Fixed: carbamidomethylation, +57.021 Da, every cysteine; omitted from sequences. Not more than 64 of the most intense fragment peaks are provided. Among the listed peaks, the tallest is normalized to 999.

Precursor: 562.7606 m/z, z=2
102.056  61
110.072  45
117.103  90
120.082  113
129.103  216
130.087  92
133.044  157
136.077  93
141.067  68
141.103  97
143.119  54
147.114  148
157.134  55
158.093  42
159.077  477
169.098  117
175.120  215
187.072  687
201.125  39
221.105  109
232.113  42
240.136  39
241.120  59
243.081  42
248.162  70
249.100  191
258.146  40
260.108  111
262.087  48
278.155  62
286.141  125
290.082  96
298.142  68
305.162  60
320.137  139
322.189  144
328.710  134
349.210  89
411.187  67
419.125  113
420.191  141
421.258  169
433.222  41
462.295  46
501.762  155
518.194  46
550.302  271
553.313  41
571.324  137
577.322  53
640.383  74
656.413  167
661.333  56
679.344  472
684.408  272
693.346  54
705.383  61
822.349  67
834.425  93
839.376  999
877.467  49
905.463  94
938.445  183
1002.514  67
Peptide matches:
1. DAVCEQ[Deamidated]VFR, probability 99%
Chemical formula: C47H73N13O17S
Bonds covered: 7 of 8
Organism: Homo sapiens
Measured neutral mass: 1123.507 Da
Peak identities:
102.056: immonium E
120.082: immonium F
133.044: immonium C(cam)
158.093: y_1-NH3
159.077: a_2
175.120: y_1
187.072: b_2
232.113: int(VC-CO)
258.146: a_3
260.108: int(VC)
262.087: int(CE-CO)
286.141: b_3
290.082: int(CE)
305.162: y_2-NH3
322.189: y_2
411.187: y_6-H2O++
419.125: int(CEQ[Deamidated])
420.191: y_6++
421.258: y_3
518.194: int(VCEQ[Deamidated])
550.302: y_4
661.333: y_5-H2O
679.344: y_5
822.349: y_6-NH3
839.376: y_6
938.445: y_7

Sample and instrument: The sample was sourced from Homo sapiens. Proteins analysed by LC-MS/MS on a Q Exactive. The sample: method: Q Exactive, LC-MS/MS. Protease used: trypsin. For these spectra the fragmentation method was HCD.